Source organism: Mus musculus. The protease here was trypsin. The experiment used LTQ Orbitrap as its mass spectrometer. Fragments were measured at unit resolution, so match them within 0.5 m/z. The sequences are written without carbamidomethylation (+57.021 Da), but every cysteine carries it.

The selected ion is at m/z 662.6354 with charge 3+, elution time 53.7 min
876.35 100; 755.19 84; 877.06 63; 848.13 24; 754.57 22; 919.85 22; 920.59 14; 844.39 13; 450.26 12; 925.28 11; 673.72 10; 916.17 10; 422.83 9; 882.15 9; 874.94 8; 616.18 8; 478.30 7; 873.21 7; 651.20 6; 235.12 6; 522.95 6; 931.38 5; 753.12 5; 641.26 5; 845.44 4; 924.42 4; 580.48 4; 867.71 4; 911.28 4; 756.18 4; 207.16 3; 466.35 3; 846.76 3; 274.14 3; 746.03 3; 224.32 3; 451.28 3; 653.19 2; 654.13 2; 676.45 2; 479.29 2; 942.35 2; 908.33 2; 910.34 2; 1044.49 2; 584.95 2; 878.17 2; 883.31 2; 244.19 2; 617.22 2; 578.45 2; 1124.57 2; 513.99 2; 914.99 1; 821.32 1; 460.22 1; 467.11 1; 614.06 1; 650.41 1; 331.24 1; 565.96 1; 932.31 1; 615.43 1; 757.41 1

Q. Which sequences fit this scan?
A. FSGWYDADLSPAGHEEAK(+6.02) [99%]

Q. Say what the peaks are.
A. 844.39: y8; 422.83: y8^2; 931.38: y9; 466.35: y9^2; 1044.49: y10; 522.95: y10^2; 580.48: y11^2; 673.72: y13^2; 755.19: y14^2; 848.13: y15^2; 876.35: y16^2; 919.85: y17^2; 235.12: b2; 478.30: b4; 641.26: b5; 882.15: b16^2; 746.03: y14-18^2; 274.14: b3-18; 924.42: b8-18; 450.26: a4; 479.29: b4 M+1; 845.44: y8 M+1; 932.31: y9 M+1

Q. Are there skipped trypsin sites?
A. Missed cleavages: none.

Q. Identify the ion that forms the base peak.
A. m/z 876.35 = y16^2; the last 16 residues (GWYDADLSPAGHEEAK), charge 2+.